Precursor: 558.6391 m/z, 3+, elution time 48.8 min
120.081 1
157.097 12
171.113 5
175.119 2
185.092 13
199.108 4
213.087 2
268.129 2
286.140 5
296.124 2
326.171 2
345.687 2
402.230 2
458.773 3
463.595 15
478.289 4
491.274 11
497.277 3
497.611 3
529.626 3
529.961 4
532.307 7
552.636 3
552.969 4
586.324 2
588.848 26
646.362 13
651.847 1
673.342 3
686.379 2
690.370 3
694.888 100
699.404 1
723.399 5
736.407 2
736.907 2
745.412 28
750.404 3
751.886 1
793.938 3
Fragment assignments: y1+ +R (175.119) | y3+ +RF (478.289) | y5+ +PD (690.370) | y5++ (345.687) | y6++ +L (402.230) | y7++ +L (458.773) | y8++ +F (532.307) | y9++ +L (588.848) | y10++ +D (646.362) | y11++ +P (694.888) | y11+++ (463.595) | y12++ +T (745.412) | y12+++ (497.277) | y13++ +P (793.938) | y13+++ (529.626) | b2+ +SP (185.092) | b3+ +T (286.140) | b13++ (750.404) | y5-NH3+ (673.342) | y11-NH3++ (686.379) | y12-H2O++ (736.407) | b3-H2O+ (268.129) | a2+ (157.097) | p-H2O+++ (552.636) | p-NH3+++ (552.969) | PT-CO internal (171.113) | PT internal (199.108) | PD internal (213.087) | PDL internal (326.171) | PDLFL internal (586.324) | PDLFLL internal (699.404) | F immonium (120.081) | y12+++ isotope (497.611) | y13+++ isotope (529.961) | y12-H2O++ isotope (736.907)
Best candidate: SPTPDLFLLPDRFR
Conf.: 99%
Runners-up: -
Precursor error: +1.1 ppm; Share of listed intensity explained: 93%; Observed mass: 1672.895 Da; Stretches of unproven order: P10-D11, R12-F13

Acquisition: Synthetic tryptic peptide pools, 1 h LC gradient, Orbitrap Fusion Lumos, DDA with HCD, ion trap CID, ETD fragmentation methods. Experimental condition: run type: standard; material: synthetic tryptic peptide pool. Method used for fragmentation: HCD. These are synthetic peptides, not a digest.